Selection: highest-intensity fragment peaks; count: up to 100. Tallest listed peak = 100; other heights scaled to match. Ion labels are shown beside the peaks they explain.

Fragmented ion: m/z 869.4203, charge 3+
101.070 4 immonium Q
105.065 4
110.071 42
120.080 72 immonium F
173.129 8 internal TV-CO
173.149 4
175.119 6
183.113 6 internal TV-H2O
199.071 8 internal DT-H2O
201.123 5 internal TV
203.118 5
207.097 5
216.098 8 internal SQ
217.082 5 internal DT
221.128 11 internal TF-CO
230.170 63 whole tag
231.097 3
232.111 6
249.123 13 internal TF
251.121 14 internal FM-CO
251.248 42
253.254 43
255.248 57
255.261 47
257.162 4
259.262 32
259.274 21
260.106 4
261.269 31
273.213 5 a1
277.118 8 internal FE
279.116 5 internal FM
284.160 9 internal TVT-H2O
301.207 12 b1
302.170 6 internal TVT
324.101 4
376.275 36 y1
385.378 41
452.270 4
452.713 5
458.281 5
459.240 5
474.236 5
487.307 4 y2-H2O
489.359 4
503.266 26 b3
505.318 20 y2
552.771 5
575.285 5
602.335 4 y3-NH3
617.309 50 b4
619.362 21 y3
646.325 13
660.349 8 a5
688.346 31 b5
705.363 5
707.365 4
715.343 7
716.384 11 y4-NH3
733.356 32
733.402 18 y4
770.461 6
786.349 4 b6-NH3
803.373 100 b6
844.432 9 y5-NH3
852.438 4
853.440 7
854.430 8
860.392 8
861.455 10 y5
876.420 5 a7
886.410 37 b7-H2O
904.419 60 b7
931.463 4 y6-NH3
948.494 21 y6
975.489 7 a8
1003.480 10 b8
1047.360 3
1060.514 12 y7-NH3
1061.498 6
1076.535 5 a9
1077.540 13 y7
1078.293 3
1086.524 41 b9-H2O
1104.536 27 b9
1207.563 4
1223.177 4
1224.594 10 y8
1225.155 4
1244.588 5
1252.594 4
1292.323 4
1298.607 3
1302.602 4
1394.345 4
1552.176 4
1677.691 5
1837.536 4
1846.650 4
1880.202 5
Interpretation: (tmt)-ASDNADTVTFMFESQNNEK(tmt) (confidence 0.99)
Modified residues: a TMT 6/10/11-plex tag on the N-terminus and a TMT 6/10/11-plex tag on K19 | Mass error: +0.7 ppm | Bonds covered: 16 of 18 | Source protein: DNA sliding clamp PCNA (MGAL_10B035021, A0A8B6DWP9) | Residues: 92-110 | Precursor neutral mass: 2605.239 Da
Looks chimeric with: (tmt)-EDTASHMETEQFDGIAC(cam)YLR, 3+, precursor 868.07. Ions: y1 175.119, b2 474.236, b3 575.285, b4 646.325, b5 733.356, y7 852.438

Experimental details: organism=Mytilus galloprovincialis. Recorded for this sample: material: oocytes; multiplexed conditions: seawater control, DMSO 1.5 M, ethylene glycol 1.5 M, each cryoprotectant with flash freezing or monitored slow freezing; fraction: 4. The protein sample was treated with trypsin for digestion. Instrument for these spectra: LTQ Orbitrap Elite.